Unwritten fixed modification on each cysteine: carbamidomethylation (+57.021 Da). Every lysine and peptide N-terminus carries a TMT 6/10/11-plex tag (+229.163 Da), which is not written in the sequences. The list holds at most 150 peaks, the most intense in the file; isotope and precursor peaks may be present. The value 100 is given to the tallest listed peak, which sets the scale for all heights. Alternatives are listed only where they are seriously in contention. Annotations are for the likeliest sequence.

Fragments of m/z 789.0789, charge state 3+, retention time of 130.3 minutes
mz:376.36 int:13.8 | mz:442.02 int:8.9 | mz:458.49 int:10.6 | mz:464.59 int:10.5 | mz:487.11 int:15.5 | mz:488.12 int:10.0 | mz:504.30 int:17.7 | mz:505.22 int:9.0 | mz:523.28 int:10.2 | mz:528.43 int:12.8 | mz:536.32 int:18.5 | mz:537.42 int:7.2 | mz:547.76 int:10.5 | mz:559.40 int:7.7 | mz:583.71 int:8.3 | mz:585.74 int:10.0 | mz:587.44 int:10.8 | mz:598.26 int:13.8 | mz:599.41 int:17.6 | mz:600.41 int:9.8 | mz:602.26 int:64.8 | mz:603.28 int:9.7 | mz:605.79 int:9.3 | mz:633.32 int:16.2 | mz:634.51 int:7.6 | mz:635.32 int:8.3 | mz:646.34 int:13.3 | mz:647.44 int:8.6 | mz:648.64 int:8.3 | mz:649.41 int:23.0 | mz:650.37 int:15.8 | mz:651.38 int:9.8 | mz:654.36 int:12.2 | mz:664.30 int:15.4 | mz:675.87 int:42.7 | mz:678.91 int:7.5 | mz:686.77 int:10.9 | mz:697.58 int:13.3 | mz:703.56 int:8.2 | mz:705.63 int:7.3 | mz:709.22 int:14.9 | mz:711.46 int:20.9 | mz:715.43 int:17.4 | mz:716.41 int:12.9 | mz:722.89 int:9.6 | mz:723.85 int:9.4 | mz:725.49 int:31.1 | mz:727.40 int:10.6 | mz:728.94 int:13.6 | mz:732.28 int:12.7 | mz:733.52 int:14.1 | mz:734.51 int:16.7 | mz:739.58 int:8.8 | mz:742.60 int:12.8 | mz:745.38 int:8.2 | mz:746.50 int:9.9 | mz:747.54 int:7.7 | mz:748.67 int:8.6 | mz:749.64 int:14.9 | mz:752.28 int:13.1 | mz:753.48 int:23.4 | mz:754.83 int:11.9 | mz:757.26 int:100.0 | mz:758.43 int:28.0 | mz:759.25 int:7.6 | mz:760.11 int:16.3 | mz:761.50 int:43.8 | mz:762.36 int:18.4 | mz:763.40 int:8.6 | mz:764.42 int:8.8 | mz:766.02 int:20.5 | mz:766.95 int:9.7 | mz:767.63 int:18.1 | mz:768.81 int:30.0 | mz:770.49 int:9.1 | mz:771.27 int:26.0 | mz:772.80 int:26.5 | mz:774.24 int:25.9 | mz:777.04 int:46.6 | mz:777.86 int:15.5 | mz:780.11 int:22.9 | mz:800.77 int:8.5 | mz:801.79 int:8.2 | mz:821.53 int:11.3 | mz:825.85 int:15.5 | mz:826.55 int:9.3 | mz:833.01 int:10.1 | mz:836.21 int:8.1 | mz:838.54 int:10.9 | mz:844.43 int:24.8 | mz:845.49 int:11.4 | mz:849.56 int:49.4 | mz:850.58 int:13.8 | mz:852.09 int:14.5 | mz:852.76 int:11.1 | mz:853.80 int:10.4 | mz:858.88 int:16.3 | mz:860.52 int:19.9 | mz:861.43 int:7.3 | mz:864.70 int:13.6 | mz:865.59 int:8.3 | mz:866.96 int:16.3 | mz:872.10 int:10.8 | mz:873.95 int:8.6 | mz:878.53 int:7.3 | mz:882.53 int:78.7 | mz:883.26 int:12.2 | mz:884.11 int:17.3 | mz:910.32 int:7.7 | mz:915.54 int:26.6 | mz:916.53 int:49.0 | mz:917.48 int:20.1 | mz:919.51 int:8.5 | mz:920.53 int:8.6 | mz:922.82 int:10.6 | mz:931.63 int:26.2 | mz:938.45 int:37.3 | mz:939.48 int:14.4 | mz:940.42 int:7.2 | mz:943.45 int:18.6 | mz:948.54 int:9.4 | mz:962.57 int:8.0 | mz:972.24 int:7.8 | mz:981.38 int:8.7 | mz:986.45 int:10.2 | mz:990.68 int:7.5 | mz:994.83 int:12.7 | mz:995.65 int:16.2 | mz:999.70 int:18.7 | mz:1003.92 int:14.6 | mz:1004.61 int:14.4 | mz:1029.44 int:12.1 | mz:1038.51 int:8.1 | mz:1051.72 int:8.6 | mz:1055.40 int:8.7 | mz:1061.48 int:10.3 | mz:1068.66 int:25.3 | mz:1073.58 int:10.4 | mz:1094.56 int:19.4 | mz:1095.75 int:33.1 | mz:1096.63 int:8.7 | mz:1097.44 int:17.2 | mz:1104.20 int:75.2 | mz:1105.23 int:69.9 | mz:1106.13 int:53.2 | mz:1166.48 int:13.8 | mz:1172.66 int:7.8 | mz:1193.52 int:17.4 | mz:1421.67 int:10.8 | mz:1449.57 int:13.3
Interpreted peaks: -
Proposed peptide: not identified
Observed mass: 2364.215 Da

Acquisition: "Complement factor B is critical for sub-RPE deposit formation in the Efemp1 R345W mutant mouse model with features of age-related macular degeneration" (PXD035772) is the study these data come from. The material is from Mus musculus. Enzyme: trypsin. For these measurements the instrument was Orbitrap Fusion Lumos and fragmentation was done by CID. Fragments were measured at unit resolution, so match them within 0.5 m/z.